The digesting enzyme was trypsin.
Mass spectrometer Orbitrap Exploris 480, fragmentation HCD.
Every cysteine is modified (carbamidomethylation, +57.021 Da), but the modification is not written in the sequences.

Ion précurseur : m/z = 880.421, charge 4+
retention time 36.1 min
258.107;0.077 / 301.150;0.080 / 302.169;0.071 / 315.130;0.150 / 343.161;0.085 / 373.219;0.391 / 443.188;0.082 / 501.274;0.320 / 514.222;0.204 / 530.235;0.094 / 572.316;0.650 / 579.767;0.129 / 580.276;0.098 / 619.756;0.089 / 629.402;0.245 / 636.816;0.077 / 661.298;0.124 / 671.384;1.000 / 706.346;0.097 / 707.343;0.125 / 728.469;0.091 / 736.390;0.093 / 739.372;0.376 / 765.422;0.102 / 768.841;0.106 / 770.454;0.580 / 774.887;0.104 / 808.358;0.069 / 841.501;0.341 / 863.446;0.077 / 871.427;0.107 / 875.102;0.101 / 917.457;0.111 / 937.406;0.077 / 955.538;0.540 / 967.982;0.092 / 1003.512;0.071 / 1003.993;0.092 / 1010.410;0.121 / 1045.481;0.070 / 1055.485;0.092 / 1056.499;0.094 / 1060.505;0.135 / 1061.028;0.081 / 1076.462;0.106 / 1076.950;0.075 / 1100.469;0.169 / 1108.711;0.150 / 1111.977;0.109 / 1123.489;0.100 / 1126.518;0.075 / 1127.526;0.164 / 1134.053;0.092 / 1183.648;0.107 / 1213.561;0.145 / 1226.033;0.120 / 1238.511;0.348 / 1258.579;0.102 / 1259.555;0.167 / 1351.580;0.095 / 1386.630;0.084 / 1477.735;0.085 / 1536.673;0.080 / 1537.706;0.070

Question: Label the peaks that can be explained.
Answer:
373.219: y3 +PTR
501.274: y4 +Q
572.316: y5 +A
671.384: y6 +V
770.454: y7 +V
841.501: y8 +A
955.538: y9 +N
1183.648: y11 +DI
315.130: b3 +NAE
443.188: b4 +Q
514.222: b5 +A
661.298: b6 +F
808.358: b7 +F
937.406: b8 +E
1100.469: b9 +Y
1213.561: b10 +I
1076.462: b20²⁺
1111.977: b21²⁺ +A
1226.033: b23²⁺ +ID
258.107: int EQ
343.161: int DIN

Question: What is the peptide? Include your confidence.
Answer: NAEQAFFEYIPMDHGASDAGAIDINAVVAQPTR
Certainty: 0.99
Could also be: none in contention

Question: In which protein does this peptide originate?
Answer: Alkaline phosphatase (MXAN_1389, Q1DCH7), residues 309 to 341.

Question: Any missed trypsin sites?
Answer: None were missed.